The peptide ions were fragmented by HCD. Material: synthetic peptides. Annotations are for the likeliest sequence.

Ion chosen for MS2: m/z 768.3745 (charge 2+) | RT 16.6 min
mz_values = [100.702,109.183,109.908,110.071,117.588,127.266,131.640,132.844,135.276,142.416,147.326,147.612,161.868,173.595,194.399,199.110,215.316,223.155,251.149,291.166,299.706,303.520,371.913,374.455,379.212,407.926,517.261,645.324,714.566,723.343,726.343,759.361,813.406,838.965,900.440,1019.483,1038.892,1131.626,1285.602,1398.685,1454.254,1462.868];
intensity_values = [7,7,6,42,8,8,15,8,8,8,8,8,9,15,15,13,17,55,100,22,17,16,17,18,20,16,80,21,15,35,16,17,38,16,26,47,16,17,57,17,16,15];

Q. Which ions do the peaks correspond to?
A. y(3) at 291.17; y(5) at 517.26; y(7) at 645.32; y(9) at 813.41; y(10) at 900.44; y(14) at 1285.60; y(15) at 1398.69; b(2) at 251.15; b(4) at 379.21; b(7) at 723.34; b(11) at 1019.48; a(2) at 223.16; p-H2O^2 at 759.36; imm. H at 110.07

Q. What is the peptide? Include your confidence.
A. HLGAEQSPAGAPEGSK
Chance of being right: 99%
Other candidates: none close

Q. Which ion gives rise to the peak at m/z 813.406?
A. At m/z 813.406 the ion is y(9), which denotes the last 9 residues (PAGAPEGSK), charge 1+.

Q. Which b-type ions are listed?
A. b2, b4, b7 and b11.